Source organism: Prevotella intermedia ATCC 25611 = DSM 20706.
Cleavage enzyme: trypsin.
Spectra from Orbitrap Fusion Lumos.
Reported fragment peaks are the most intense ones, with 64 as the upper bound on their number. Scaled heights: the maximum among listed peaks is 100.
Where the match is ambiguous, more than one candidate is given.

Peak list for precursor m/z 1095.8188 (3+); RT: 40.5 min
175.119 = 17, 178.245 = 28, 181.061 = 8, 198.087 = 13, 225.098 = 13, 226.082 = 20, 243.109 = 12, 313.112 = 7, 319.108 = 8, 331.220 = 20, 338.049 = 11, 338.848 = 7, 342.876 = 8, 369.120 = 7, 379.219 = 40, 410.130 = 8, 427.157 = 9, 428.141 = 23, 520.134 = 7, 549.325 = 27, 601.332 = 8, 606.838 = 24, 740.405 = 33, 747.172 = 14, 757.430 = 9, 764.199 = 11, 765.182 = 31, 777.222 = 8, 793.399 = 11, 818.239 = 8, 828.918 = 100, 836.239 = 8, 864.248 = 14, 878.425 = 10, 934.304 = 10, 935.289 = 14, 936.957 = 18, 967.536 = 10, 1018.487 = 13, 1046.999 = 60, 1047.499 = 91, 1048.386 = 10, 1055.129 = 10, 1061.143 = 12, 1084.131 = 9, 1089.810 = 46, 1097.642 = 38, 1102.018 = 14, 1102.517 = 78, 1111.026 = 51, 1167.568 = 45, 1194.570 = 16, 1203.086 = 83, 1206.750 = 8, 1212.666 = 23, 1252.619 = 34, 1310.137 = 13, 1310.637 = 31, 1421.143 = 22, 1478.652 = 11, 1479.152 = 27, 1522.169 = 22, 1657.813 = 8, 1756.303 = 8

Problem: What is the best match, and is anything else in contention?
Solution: QNSDC(+119.00)DVAIQGYTDASGNDDINIPLSERR
Posterior probability: 90%

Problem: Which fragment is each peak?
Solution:
m/z 175.119: y1
m/z 331.220: y2
m/z 757.430: y6
m/z 379.219: y6(2+)
m/z 1097.642: y9
m/z 549.325: y9(2+)
m/z 1212.666: y10
m/z 606.838: y10(2+)
m/z 793.399: y14(2+)
m/z 828.918: y15(2+)
m/z 936.957: y17(2+)
m/z 1018.487: y18(2+)
m/z 1046.999: y19(2+)
m/z 1111.026: y20(2+)
m/z 1167.568: y21(2+)
m/z 1203.086: y22(2+)
m/z 1252.619: y23(2+)
m/z 1310.137: y24(2+)
m/z 1421.143: y25(2+)
m/z 1478.652: y26(2+)
m/z 1522.169: y27(2+)
m/z 243.109: b2
m/z 740.405: y6-NH3
m/z 967.536: y8-NH3
m/z 1102.018: y20-H2O(2+)
m/z 1102.517: y20-NH3(2+)
m/z 1194.570: y22-NH3(2+)
m/z 225.098: b2-H2O
m/z 226.082: b2-NH3
m/z 313.112: b3-NH3
m/z 427.157: b4-H2O
m/z 428.141: b4-NH3
m/z 764.199: b6-H2O
m/z 765.182: b6-NH3
m/z 864.248: b7-NH3
m/z 934.304: b8-H2O
m/z 935.289: b8-NH3
m/z 1089.810: precursor-H2O(3+)
m/z 338.049: internal DC(+119.00)
m/z 1047.499: y19(2+)+i
m/z 1310.637: y24(2+)+i
m/z 1479.152: y26(2+)+i

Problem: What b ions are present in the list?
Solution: b2.

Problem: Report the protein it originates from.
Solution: OmpA-like domain-containing protein (CTM59_10455, A0A2M8TKR7), residues 137 to 165 (other genes whose proteins hold it: 3).

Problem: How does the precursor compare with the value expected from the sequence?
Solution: The calculated m/z equals 1095.8176; accordingly, the error equals +1.1 ppm.